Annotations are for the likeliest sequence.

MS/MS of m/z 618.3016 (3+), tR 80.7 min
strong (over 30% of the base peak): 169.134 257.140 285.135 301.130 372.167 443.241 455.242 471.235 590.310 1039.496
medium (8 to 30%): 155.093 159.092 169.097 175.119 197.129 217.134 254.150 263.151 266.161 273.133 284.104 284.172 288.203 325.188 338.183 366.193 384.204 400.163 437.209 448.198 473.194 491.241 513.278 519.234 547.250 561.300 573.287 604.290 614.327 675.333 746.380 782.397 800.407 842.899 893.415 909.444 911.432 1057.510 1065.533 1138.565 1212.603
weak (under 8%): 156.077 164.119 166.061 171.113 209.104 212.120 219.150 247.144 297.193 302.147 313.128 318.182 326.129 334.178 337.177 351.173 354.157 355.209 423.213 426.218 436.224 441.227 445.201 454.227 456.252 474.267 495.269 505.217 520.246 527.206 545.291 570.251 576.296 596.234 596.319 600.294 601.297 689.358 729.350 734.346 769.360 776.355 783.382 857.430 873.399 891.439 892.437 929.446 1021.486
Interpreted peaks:
746.380: y7+
909.444: y8+
561.300: y5+
288.203: y2+
1212.603: y10+
175.119: y1+
1065.533: y9+
675.333: y11++
169.097: b2+
842.899: y14++
689.358: y6+
456.252: y4-H2O+
474.267: y4+
729.350: y7-NH3+
769.360: y13++
Hits:
  APFGMHFK[+27.9949]YGQSGEIR (prob. 40%)
  something unlisted (prob. 60%)
Measured neutral mass: 1851.883 Da

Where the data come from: This one is from Bombyx mori. Proteins were proteolysed with trypsin. Instrument: Orbitrap Exploris 480, HCD.